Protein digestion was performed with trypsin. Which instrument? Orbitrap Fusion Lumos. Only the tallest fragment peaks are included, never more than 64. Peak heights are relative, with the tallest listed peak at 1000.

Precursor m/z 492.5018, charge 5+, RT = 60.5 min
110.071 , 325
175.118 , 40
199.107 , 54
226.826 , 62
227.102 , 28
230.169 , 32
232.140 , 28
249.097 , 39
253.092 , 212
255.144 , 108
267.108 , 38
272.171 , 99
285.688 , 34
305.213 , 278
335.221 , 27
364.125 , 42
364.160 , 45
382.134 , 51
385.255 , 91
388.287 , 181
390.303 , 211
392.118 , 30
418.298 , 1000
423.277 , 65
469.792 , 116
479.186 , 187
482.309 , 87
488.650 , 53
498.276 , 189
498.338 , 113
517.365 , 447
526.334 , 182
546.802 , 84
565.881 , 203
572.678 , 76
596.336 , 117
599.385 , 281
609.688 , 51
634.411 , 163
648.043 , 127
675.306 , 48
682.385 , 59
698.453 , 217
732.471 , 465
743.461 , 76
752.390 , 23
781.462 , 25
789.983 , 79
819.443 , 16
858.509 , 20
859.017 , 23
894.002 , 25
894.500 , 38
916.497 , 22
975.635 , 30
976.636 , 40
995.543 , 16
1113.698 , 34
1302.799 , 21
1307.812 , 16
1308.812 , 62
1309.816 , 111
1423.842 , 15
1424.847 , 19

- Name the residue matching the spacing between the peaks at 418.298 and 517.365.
  The step is 99.067; valine (V) has residue mass 99.068 and matches it.

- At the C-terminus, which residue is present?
  Arginine, written R.

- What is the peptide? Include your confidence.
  {"[+304.2071]-LVPEHDPVHK[+304.2071]VTIIPR": 0.99}

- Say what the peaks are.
  418.298: b1, 732.471: y10^2+, 517.365: b2, 110.071: imm H, 599.385: y5, 305.213: cleaved tag, 698.453: y6, 253.092: internal-HD, 390.303: a1, 565.881: y7^2+, 498.276: b6^2+, 479.186: internal-PEHD, 634.411: y8^2+, 648.043: y14^3+, 596.336: b8^2+, 498.338: y4, 255.144: y2-17, 272.171: y2, 385.255: y3, 546.802: b7^2+, 789.983: y11^2+, 572.678: y12^3+, 743.461: b4, 423.277: y8^3+, 199.107: internal-PE-28, 488.650: y10^3+, 382.134: internal-EHD, 675.306: internal-PEHDPV, 364.160: internal-PEH, 364.125: internal-EHD-18, 175.118: y1, 249.097: internal-EH-18, 267.108: internal-EH, 227.102: internal-PE, 859.017: y12^2+ isotope, 858.509: y12^2+, 995.543: b6

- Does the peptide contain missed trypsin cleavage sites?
  1, C-terminal to K10.

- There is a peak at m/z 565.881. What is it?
  The ion observed at m/z 565.881 is y7^2+. It represents the last 7 residues (KVTIIPR), charge 2+.

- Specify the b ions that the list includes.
  b1, b2, b4, b6, b7 and b8.

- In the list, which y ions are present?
  y1, y2, y3, y4, y5, y6, y7, y8, y10, y11, y12 and y14.